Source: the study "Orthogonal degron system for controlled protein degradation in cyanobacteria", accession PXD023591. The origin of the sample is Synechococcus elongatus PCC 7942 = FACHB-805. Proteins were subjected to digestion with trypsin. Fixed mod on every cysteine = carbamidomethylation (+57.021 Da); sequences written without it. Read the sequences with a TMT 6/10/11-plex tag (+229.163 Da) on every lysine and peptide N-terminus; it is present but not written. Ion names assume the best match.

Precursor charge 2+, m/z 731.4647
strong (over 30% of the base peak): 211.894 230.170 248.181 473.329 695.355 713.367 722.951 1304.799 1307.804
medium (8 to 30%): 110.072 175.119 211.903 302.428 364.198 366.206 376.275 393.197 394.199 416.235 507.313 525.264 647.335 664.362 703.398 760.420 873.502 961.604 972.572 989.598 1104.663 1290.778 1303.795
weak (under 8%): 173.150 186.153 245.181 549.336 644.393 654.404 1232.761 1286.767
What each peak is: 376.275 -> y1 +K, 473.329 -> y2 +P, 549.336 -> b2 +YR, 664.362 -> b3 +D, 989.598 -> b6 +IIV, 647.335 -> b3-17, 760.420 -> b4-17, 873.502 -> b5-17, 972.572 -> b6-17, 961.604 -> a6, 722.951 -> precursor-17(2+), 230.170 -> intact tag
Best match: YRDIIVPK 99%
Theoretical neutral mass: 1460.9121 Da; Explained intensity: 39%; Source protein: Large ribosomal subunit protein uL5 (rplE, Q31L19); Taxon: Synechococcus elongatus; Observed mass: 1460.915 Da